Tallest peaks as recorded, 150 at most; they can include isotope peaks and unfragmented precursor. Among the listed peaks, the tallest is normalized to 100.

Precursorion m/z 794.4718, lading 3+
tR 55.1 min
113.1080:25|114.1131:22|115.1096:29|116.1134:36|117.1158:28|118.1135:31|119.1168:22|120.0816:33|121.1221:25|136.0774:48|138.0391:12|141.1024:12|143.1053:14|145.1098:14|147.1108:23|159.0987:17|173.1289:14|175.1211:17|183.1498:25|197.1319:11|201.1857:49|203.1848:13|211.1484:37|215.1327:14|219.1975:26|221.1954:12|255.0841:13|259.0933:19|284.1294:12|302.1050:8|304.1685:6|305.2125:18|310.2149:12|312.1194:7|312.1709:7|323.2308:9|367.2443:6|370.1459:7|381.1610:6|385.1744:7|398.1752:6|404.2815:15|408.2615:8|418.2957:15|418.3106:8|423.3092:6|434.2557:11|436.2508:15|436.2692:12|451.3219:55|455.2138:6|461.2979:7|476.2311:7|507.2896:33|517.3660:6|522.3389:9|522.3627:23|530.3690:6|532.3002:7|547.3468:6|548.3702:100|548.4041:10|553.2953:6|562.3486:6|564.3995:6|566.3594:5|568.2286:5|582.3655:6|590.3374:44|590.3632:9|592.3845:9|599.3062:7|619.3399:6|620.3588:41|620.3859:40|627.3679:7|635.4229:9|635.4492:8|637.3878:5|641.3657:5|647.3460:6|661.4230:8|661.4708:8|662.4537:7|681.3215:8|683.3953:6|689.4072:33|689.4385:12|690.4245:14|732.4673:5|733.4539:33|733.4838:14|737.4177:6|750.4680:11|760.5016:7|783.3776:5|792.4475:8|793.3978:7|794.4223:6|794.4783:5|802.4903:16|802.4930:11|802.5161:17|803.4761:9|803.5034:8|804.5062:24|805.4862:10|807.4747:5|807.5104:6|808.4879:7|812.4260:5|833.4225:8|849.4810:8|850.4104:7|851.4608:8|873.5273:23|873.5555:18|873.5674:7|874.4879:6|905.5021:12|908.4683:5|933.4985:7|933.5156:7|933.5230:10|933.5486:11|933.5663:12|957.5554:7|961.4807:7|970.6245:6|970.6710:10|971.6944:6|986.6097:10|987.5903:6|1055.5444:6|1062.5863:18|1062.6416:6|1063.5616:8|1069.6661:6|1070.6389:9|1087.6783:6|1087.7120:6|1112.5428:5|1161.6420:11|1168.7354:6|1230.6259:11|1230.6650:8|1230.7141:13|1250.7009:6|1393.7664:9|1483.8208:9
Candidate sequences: {"(itraq8)-MALIAEEVSYPIVIPK(itraq8)": "secure"}
Modified residues: an iTRAQ 8-plex tag on the N-terminus and an iTRAQ 8-plex tag on K16 | Molecular formula: C97[13C]14H185N23[15N]2O29S | Explained intensity: 34% | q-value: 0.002 | Neutral mass: 2380.394 Da
Peaks accounted for:
ion	m/z
tag reporter	113.11
tag reporter	114.11
tag reporter	115.11
tag reporter	116.11
tag reporter	117.12
tag reporter	118.11
tag reporter	119.12
tag reporter	121.12
imm Y	136.08
cleaved tag	305.21
internal PIV	310.21
a1	408.26
b1	436.25
y1	451.32
b2	507.29
y2	548.37
a3	592.38
b3	620.39
y3	661.47
b4	733.45
parent+++	794.48
b5	804.51
b6	933.55
y6	970.67
b7	1062.59
b8	1161.64
b9-H2O	1230.67
b10-H2O	1393.77

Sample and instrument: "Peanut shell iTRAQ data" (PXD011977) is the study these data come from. The sample was prepared from Arachis hypogaea. The sample: run type: fraction series; material: shell; extract: high-pH reversed-phase peptide fraction; itraq channels: mixed treatment conditions. Enzyme used for proteolysis: trypsin. Instrument for these spectra: TripleTOF 5600.